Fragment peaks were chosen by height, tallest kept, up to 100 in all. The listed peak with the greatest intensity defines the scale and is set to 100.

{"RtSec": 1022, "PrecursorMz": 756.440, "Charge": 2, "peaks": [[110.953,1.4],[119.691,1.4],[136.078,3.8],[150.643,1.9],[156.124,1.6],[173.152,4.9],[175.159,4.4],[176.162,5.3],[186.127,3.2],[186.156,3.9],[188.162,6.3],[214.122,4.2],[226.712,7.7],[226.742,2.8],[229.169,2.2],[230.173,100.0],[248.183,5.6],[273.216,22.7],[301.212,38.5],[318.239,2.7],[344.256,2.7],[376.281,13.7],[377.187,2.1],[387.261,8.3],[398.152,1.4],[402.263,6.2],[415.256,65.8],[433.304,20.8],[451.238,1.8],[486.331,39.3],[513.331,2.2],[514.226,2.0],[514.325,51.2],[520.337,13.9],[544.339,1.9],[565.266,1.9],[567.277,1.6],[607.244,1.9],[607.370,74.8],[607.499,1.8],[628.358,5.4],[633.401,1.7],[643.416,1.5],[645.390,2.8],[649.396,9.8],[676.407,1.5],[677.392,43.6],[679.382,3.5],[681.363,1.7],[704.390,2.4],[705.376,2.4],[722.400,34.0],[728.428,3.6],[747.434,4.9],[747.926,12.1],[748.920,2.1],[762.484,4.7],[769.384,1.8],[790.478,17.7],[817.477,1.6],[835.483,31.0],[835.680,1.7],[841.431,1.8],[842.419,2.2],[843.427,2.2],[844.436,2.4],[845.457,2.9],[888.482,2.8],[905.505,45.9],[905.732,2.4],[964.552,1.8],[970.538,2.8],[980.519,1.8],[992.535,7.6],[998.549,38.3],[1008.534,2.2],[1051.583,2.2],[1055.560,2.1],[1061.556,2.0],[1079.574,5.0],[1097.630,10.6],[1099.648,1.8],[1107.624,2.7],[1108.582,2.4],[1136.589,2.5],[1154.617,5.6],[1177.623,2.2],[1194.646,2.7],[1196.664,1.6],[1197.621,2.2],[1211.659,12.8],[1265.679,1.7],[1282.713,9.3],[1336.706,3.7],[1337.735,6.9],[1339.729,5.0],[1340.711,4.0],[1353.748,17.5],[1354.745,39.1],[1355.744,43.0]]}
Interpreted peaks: 376.281: y1; 433.304: y2; 520.337: y3; 607.370: y4; 722.400: y5; 835.483: y6; 998.549: y7; 1097.630: y8; 1211.659: y9; 301.212: b1; 415.256: b2; 514.325: b3; 677.392: b4; 790.478: b5; 905.505: b6; 992.535: b7; 1079.574: b8; 1136.589: b9; 704.390: y5-18; 705.376: y5-17; 817.477: y6-18; 1194.646: y9-17; 888.482: b6-17; 1061.556: b8-18; 273.216: a1; 387.261: a2; 486.331: a3; 649.396: a4; 762.484: a5; 964.552: a7; 1051.583: a8; 747.434: parent-18^2; 747.926: parent-17^2; 186.127: internal NV-28; 214.122: internal NV; 377.187: internal NVY; 136.078: imm Y; 230.173: intact tag
Suggested sequence: (tmt)-ANVYLDSSGK(tmt)
Match confidence: 99%
Molecular formula: C61[13C]8H112N14[15N]2O21 | Calculated mass: 1510.8397 Da | Bond coverage: 9 of 9 | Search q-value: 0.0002 | Measured neutral mass: 1510.865 Da

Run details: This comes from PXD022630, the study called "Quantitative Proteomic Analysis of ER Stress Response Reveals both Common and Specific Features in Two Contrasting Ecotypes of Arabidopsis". The sample was prepared from Arabidopsis thaliana. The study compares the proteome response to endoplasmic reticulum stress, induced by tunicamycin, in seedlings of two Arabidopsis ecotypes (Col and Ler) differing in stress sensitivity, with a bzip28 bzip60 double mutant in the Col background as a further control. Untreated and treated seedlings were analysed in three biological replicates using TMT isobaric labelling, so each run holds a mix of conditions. Experimental condition: material: whole seedlings. The sample was digested using trypsin. Mass spectrometer Q Exactive, fragmentation HCD.